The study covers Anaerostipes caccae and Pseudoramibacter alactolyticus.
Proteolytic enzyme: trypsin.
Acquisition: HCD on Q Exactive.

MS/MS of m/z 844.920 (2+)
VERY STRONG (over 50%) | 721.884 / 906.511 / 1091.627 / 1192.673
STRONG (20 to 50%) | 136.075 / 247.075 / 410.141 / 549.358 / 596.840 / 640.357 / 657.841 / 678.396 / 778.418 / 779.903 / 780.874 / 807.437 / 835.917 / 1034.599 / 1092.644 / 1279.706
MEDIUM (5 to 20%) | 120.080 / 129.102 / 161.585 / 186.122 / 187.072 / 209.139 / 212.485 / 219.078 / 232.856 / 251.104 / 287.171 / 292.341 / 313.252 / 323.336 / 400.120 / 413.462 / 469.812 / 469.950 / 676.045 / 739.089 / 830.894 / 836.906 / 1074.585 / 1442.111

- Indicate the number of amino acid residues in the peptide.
  Peptide length = 14 residues.

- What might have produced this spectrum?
  - MDYSTGKVEEVFRK | 0.99

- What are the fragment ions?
  721.88 -> y12^2 | 1091.63 -> y9 | 906.51 -> y7 | 1192.67 -> y10 | 807.44 -> y6 | 136.08 -> Y immonium | 1279.71 -> y11 | 596.84 -> y10^2 | 247.08 -> b2 | 678.40 -> y5 | 640.36 -> y11^2 | 835.92 -> precursor-H2O^2 | 410.14 -> b3 | 1034.60 -> y8 | 549.36 -> y4 | 129.10 -> y1-H2O | 251.10 -> int. YS | 287.17 -> int. TGK | 219.08 -> a2 | 120.08 -> F immonium

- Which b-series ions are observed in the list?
  b2 and b3.

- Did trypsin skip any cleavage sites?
  2, C-terminal to K7 and R13.

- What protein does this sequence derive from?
  GGGtGRT protein (ANACAC_01373, B0MCT1, Anaerostipes caccae), residues 177 to 190.

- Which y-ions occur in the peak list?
  y4, y5, y6, y7, y8, y9, y10, y11 and y12.